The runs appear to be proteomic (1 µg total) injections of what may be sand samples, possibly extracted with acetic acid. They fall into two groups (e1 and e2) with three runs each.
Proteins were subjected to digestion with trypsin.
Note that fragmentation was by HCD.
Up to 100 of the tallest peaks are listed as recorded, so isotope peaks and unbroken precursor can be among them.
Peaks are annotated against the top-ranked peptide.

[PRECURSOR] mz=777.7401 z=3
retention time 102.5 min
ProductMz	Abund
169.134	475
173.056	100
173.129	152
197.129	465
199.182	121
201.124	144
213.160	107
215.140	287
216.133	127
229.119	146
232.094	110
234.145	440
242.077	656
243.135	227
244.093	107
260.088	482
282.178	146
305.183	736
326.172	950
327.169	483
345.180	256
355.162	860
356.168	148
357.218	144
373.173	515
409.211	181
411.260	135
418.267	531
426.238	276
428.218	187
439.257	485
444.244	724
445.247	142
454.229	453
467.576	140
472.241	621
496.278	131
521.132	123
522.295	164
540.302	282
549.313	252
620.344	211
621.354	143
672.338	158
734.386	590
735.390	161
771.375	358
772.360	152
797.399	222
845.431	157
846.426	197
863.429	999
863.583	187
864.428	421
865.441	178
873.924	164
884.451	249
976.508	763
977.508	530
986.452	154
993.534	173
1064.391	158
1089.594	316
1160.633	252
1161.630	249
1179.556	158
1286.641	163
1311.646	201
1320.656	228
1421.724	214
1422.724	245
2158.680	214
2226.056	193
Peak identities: y2 +SK at 234.145, y3 +A at 305.183, y4 +I at 418.267, y5 +M at 549.313, y6 +A at 620.344, y7 +N at 734.386, y8 +E at 863.429, y9 +L at 976.508, y10 +L at 1089.594, y11 +A at 1160.633, y12 +C[Carbamidomethyl] at 1320.656, y13 +T at 1421.724, b2 +N[Deamidated]G at 173.056, b3 +S at 260.088, b4 +I at 373.173, b5 +V at 472.241, b8 +PVE at 797.399, y2-H2O at 216.133, y4-NH3^2+ at 201.124, y8-H2O at 845.431, b3-H2O at 242.077, b4-H2O at 355.162, b5-H2O at 454.229, b10-H2O at 993.534, a3 at 232.094, a5 at 444.244, internal-VP-CO at 169.134, internal-VP at 197.129, internal-IV at 213.160, internal-IT at 215.140, internal-VE at 229.119, internal-EI at 243.135, internal-EN at 244.093, internal-PVE at 326.172, internal-PVEI at 439.257, internal-PVEIT at 540.302, b4-H2O isotope at 356.168, a5 isotope at 445.247, y7 isotope at 735.390, y8 isotope at 864.428, y9 isotope at 977.508, y11 isotope at 1161.630, y13 isotope at 1422.724
Suggested sequence: N[Deamidated]GSIVPVEITC[Carbamidomethyl]ALLENAMIASK, 98%
Modifications: deamidation on N1 and carbamidomethylation on C11
Explained intensity: 74%
Backbone bonds with an ion: 17 of 21
Neutral mass: 2330.198 Da